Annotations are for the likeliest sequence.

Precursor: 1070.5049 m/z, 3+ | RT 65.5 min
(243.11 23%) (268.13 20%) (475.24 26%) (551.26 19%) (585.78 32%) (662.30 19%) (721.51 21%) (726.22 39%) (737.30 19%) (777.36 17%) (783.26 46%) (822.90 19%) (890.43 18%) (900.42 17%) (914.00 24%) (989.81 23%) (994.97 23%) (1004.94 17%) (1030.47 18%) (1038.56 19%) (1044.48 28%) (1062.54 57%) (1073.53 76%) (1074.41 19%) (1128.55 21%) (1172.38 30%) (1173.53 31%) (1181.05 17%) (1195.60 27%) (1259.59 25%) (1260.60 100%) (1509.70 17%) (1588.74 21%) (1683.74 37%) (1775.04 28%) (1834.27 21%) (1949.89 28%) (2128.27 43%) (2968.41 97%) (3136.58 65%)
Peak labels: 243.11 (b4), 268.13 (int. GPP[Oxidation]), 585.78 (y11 2+), 662.30 (y6), 777.36 (b10), 994.97 (y21-H2O 2+), 1030.47 (y22-H2O 2+), 1260.60 (b16), 1509.70 (b19-H2O), 1949.89 (y20)
Hits:
* GGAGPPGPEGGKGP[Oxidation]AGPP[Oxidation]GP[Oxidation]PGTSGPP[Oxidation]GLQGM[Oxidation]PGER (10%)
* GGAGPPGPEGGKGP[Oxidation]AGPP[Oxidation]GPP[Oxidation]GTSGP[Oxidation]PGLQGM[Oxidation]PGER (10%)
* GGAGPPGPEGGKGP[Oxidation]AGPP[Oxidation]GP[Oxidation]PGTSGP[Oxidation]PGLQGMP[Oxidation]GER (5%)
* GGAGPP[Oxidation]GPEGGKGPAGPP[Oxidation]GP[Oxidation]PGTSGP[Oxidation]PGLQGM[Oxidation]PGER (5%)
* none of these (70%)
Localization is not certain.

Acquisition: Source species: Rattus norvegicus. The study compares decellularization protocols for rat diaphragms using 1% or 0.1% sodium dodecyl sulfate or 4% sodium deoxycholate, applied by orbital shaking or retrograde perfusion through the vena cava. Decellularized matrices were assessed by DNA quantification, biomechanics, histology, electron microscopy and proteomics. Proteins were proteolysed with trypsin. The mass spectrometer was impact II.